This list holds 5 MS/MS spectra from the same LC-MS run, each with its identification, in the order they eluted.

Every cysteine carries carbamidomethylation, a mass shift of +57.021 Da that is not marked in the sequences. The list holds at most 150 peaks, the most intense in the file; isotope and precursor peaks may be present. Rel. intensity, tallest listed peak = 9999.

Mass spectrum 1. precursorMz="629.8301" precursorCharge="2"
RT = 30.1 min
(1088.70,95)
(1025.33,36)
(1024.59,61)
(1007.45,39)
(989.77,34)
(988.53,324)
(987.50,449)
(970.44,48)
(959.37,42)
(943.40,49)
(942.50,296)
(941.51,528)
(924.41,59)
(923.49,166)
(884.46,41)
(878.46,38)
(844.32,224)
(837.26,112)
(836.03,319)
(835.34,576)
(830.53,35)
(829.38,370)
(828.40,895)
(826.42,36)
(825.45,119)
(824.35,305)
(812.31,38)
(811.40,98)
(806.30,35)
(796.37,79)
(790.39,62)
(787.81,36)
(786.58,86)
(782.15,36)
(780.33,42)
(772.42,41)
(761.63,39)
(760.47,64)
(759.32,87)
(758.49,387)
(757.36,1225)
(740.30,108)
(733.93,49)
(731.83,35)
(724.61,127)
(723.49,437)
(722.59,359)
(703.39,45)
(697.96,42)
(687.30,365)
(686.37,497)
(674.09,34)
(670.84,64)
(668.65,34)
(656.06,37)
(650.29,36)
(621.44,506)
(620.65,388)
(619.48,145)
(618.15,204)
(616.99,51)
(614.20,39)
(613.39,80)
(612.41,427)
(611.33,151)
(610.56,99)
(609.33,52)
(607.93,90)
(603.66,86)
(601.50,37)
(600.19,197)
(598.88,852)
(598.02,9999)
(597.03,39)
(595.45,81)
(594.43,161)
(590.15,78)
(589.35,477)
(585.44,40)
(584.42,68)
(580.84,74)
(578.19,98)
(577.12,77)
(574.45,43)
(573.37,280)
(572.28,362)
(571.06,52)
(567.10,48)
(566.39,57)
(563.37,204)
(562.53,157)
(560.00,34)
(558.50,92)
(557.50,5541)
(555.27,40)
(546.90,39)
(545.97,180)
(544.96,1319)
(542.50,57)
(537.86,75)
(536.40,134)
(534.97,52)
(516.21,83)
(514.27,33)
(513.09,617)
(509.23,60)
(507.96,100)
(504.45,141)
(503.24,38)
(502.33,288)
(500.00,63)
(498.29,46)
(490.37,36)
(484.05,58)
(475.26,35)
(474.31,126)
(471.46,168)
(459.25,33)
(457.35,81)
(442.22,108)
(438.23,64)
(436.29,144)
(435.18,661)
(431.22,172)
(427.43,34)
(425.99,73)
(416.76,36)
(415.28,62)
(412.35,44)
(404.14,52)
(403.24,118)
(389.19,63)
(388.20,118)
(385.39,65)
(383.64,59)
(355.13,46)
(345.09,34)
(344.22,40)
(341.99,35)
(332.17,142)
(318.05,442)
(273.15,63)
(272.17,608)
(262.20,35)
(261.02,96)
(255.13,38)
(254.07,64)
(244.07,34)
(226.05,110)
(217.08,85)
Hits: {"AVM[Oxidation]LAANHYPR": "99%"}
Intensity explained: 25%
Ions assigned: 272.17 y_2; 435.18 y_3; 572.28 y_4; 686.37 y_5; 757.36 y_6; 828.40 y_7; 941.51 y_8; 544.96 y_9^2; 318.05 b_3; 502.33 b_5; 687.30 b_7; 824.35 b_8; 987.50 b_9; 436.29 y_3 M+1; 503.24 b_5 M+1; 758.49 y_6 M+1; 825.45 b_8 M+1; 829.38 y_7 M+1; 942.50 y_8 M+1; 988.53 b_9 M+1

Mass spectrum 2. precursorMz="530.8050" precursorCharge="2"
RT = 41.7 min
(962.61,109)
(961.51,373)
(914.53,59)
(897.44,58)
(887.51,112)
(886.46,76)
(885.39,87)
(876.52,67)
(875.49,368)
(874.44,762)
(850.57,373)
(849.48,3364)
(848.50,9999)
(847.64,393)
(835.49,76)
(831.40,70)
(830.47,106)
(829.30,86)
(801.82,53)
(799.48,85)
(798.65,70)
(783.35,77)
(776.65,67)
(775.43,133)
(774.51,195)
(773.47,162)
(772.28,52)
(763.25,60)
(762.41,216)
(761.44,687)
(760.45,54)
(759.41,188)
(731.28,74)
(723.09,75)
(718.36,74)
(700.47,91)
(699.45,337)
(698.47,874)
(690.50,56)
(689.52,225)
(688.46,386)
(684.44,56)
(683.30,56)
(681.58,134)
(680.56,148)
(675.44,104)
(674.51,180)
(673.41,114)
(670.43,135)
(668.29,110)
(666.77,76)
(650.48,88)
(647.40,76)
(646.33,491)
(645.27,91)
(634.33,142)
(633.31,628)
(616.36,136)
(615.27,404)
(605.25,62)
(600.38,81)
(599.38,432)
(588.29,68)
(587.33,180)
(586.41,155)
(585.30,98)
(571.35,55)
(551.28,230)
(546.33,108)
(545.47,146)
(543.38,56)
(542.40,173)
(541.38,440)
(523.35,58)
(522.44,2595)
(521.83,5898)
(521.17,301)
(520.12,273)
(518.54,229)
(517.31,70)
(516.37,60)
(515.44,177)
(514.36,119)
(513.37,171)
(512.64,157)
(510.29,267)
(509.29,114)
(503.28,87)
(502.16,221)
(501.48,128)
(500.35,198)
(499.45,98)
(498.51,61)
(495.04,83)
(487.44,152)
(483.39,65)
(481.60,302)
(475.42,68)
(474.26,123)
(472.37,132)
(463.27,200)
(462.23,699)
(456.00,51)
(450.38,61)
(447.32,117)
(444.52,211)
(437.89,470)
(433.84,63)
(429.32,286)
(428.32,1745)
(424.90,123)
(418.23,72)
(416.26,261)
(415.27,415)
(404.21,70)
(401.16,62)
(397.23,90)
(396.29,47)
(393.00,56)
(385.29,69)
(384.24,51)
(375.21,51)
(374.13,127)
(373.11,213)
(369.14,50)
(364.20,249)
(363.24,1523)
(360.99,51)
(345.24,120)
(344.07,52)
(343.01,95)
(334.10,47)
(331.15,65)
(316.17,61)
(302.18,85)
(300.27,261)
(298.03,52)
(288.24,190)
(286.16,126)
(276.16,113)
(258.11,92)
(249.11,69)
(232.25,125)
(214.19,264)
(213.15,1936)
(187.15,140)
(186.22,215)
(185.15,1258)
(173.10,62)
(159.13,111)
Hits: {"VLSDLAVSEK": "99%"}
Intensity explained: 58%
Ions assigned: 363.24 y_3; 462.23 y_4; 646.33 y_6; 761.44 y_7; 848.50 y_8; 961.51 y_9; 213.15 b_2; 300.27 b_3; 415.27 b_4; 599.38 b_6; 698.47 b_7; 510.29 b_5-H2O; 185.15 a_2; 521.83 parent-H2O^2; 364.20 y_3 M+1; 463.27 y_4 M+1; 600.38 b_6 M+1; 647.40 y_6 M+1; 699.45 b_7 M+1; 762.41 y_7 M+1; 849.48 y_8 M+1; 962.61 y_9 M+1

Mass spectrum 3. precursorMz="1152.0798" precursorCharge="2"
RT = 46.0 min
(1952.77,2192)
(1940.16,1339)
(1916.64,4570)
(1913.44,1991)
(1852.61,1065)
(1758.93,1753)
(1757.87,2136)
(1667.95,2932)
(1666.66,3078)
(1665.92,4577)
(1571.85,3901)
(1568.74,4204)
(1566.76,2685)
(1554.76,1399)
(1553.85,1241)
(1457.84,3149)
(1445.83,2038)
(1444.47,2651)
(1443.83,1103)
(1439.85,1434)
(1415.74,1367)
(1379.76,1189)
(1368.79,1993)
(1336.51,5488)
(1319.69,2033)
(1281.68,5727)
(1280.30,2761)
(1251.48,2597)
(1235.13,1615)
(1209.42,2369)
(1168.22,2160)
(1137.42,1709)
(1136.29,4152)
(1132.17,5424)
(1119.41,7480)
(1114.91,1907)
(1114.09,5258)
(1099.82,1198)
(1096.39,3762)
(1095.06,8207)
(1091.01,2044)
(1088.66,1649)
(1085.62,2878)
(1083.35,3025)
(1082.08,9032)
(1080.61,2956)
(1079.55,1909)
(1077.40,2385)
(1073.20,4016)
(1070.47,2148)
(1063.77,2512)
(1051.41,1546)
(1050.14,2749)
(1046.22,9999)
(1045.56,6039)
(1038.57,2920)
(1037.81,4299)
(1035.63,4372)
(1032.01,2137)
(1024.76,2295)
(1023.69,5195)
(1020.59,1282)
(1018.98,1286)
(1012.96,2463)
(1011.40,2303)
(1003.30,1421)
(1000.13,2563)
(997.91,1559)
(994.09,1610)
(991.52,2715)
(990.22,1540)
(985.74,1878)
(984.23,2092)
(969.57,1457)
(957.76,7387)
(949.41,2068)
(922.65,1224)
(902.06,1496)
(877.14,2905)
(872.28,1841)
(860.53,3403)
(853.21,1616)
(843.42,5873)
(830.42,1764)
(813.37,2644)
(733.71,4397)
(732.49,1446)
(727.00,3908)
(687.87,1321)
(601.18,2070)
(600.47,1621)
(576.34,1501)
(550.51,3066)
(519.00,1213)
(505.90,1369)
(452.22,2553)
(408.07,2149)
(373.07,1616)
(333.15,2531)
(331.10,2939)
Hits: {"VNHTGEVCAQALYQGQSLTAR": "99%"}
Intensity explained: 17%
Ions assigned: 732.49 y_7; 860.53 y_8; 1023.69 y_9; 1566.76 y_14; 1665.92 y_15; 1952.77 y_18; 1045.56 y_19^2; 452.22 b_4; 1096.39 b_10; 1443.83 b_13; 1571.85 b_14; 922.65 b_17^2; 333.15 b_3-H2O; 1079.55 b_10-NH3; 1553.85 b_14-H2O; 1554.76 b_14-NH3; 1024.76 y_9 M+1

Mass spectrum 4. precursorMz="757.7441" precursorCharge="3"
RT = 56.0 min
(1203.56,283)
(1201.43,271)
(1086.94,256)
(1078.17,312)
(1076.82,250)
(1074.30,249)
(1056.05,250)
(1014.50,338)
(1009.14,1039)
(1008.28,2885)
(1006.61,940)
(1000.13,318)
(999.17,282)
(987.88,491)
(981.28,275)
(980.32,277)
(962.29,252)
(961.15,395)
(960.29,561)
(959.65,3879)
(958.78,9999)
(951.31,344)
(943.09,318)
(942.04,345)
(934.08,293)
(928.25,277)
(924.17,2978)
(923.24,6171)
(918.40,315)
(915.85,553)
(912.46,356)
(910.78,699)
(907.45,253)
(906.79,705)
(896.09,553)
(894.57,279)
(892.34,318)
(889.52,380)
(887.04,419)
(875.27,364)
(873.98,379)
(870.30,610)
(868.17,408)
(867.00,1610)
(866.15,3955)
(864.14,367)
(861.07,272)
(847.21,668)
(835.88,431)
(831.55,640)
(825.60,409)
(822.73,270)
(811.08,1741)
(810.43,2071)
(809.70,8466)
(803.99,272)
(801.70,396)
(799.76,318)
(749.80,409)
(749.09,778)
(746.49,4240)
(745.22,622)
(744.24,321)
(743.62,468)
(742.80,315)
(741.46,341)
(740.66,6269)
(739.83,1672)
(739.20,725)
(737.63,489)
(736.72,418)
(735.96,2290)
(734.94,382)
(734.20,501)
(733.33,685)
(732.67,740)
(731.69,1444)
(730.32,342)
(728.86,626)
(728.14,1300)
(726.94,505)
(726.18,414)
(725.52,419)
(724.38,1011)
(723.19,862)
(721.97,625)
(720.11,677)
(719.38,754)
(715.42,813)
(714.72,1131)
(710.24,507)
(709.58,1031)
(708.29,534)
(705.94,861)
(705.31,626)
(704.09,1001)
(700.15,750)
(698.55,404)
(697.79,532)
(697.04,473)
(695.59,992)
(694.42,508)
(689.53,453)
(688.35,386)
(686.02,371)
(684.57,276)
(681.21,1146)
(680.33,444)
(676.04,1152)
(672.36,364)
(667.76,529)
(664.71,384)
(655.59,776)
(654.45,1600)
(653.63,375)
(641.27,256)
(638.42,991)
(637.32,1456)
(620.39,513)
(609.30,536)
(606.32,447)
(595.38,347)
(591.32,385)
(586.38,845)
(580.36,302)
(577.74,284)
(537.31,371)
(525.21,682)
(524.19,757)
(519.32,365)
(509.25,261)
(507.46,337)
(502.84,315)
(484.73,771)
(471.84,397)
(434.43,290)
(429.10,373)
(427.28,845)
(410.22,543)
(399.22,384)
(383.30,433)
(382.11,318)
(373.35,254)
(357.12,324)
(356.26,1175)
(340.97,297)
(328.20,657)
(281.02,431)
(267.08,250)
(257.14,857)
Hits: {"AGQVANINGSPWVIQKAEFNK": "99%"}
Intensity explained: 31%
Ions assigned: 724.38 y_12^2; 809.70 y_14^2; 866.15 y_15^2; 923.24 y_16^2; 958.78 y_17^2; 1008.28 y_18^2; 257.14 b_3; 356.26 b_4; 427.28 b_5; 654.45 b_7; 704.09 b_14^2; 637.32 b_7-NH3; 357.12 b_4 M+1; 655.59 b_7 M+1

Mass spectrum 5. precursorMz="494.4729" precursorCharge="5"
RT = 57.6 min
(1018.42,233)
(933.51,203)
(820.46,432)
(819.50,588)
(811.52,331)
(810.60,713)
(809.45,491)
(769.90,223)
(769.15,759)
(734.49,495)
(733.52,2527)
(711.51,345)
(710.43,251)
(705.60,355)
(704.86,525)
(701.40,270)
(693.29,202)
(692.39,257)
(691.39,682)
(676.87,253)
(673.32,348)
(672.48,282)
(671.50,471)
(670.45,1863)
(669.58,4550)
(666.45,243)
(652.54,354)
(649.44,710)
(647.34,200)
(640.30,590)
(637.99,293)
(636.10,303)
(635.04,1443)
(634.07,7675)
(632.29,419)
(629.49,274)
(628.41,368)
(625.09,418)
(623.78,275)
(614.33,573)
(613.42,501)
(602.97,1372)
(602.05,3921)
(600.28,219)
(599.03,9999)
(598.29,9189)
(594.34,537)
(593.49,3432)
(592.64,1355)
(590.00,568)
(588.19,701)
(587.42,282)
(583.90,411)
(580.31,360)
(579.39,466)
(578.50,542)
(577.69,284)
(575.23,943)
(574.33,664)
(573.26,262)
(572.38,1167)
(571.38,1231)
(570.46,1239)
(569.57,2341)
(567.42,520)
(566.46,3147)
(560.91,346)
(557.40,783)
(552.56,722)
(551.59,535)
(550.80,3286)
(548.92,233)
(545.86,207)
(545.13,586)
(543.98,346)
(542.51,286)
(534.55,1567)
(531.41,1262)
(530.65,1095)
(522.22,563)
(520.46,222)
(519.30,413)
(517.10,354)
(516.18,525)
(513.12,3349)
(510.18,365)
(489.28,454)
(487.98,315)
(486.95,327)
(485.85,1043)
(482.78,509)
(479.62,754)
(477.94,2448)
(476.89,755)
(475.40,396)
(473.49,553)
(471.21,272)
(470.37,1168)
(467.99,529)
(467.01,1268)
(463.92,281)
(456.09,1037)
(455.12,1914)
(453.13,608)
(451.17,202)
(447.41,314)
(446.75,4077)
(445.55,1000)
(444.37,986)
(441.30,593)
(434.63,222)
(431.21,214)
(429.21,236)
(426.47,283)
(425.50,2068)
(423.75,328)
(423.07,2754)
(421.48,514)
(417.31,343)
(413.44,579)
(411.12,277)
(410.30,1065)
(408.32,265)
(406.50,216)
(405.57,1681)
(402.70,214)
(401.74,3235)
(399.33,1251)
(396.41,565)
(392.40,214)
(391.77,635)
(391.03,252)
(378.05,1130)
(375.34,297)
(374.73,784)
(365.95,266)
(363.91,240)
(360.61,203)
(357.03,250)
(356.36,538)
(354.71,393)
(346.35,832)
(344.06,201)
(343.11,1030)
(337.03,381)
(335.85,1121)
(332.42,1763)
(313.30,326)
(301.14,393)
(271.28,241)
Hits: {"TAKYGGLGALAGAAAGALIDHDNRGK": "99%"}
Intensity explained: 36%
Ions assigned: 477.94 y_8^2; 534.55 y_9^2; 598.29 y_11^2; 634.07 y_12^2; 669.58 y_13^2; 446.75 y_13^3; 470.37 y_14^3; 733.52 y_15^2; 513.12 y_16^3; 550.80 y_17^3; 301.14 b_3; 691.39 b_7; 346.35 b_7^2; 819.50 b_9; 410.30 b_9^2; 467.01 b_10^2; 566.46 b_13^2; 602.05 b_14^2; 692.39 b_7 M+1

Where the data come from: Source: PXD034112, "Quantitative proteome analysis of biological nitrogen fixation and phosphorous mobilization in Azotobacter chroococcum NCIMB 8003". Cells washed in phosphate buffer, sonicated, proteins precipitated with 2D Clean-Up kit, resuspended in urea buffer; label-free LC-MS/MS on Orbitrap Fusion. Recorded for this sample: organism: Azotobacter chroococcum; strain: NCIMB 8003; material: cells. Peptides were generated by digestion with trypsin. The fragmentation method was CID, and the measurements were made on Orbitrap Fusion. Fragment m/z values are accurate only to about 0.5.